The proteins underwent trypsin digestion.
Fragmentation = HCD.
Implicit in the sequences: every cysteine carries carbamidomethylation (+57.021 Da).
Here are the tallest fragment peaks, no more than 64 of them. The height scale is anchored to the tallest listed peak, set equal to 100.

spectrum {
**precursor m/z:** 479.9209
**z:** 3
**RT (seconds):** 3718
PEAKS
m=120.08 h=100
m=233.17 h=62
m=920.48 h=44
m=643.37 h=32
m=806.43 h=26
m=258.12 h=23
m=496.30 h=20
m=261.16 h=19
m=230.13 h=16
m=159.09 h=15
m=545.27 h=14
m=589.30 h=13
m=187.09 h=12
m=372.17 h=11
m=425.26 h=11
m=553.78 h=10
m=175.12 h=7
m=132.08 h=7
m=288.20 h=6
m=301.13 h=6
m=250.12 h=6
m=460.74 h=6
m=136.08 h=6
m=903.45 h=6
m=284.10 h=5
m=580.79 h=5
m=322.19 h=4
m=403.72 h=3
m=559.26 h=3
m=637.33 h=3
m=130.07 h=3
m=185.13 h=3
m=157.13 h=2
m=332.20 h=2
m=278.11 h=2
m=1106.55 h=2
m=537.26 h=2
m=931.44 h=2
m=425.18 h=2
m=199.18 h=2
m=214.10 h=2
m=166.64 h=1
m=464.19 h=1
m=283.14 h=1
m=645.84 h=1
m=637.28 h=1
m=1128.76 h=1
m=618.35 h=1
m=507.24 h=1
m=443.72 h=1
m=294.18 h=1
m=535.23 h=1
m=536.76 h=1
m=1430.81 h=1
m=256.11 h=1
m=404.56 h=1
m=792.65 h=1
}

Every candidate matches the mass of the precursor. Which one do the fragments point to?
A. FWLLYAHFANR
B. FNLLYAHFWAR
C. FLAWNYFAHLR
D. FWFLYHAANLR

C
Series b and y, matched ions: 2 for A, 2 for B, 16 for C and 3 for D.

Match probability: 99%
Peaks accounted for: 175.12 [y1] | 288.20 [y2] | 425.26 [y3] | 496.30 [y4] | 643.37 [y5] | 322.19 [y5²⁺] | 806.43 [y6] | 403.72 [y6²⁺] | 920.48 [y7] | 460.74 [y7²⁺] | 1106.55 [y8] | 553.78 [y8²⁺] | 589.30 [y9²⁺] | 645.84 [y10²⁺] | 261.16 [b2] | 332.20 [b3] | 903.45 [y7-NH3] | 545.27 [y8-NH3²⁺] | 580.79 [y9-NH3²⁺] | 637.33 [y10-NH3²⁺] | 233.17 [a2] | 157.13 [int LA-CO] | 185.13 [int LA] | 230.13 [int AW-CO] | 250.12 [int NY-CO] | 258.12 [int AW] | 278.11 [int NY] | 301.13 [int WN] | 372.17 [int AWN] | 425.18 [int NYF] | 464.19 [int WNY] | 535.23 [int AWNY] | 120.08 [imm(F)] | 136.08 [imm(Y)] | 159.09 [imm(W)]